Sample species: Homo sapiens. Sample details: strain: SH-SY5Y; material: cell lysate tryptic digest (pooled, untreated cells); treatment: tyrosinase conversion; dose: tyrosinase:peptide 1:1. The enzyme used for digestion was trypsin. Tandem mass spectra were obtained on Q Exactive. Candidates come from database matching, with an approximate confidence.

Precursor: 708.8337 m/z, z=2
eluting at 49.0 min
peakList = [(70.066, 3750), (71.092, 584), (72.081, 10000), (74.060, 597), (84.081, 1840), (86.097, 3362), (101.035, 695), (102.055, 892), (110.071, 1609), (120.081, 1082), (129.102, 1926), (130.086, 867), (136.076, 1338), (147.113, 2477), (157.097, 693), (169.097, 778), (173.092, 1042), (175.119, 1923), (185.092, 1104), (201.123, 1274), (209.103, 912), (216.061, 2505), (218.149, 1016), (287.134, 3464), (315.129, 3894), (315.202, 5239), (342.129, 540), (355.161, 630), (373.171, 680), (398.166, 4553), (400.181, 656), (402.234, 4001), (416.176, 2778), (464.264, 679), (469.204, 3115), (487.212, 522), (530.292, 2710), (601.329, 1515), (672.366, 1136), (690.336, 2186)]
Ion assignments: 147.113 -> y(1), 218.149 -> y(2), 315.202 -> y(3), 402.234 -> y(4), 530.292 -> y(6), 601.329 -> y(7), 672.366 -> y(8), 101.035 -> b(1), 216.061 -> b(2), 315.129 -> b(3), 416.176 -> b(4), 487.212 -> b(5), 129.102 -> y(1)-H2O, 130.086 -> y(1)-NH3, 201.123 -> y(2)-NH3, 398.166 -> b(4)-H2O, 469.204 -> b(5)-H2O, 287.134 -> a(3), 157.097 -> int. SP-CO, 169.097 -> int. PA, 173.092 -> int. TA, 185.092 -> int. SP, 70.066 -> imm(P), 72.081 -> imm(V), 74.060 -> imm(T), 84.081 -> imm(K-NH3), 102.055 -> imm(E)
Top hit: (carb)-GDVTAEEAAGASPAK (very likely, 90%)
Chemical formula: C57H93N17O25
Precursor mass error: -0.0 ppm
Source protein: MARCKS-related protein (MARCKSL1, P49006)
Position in protein: 11-25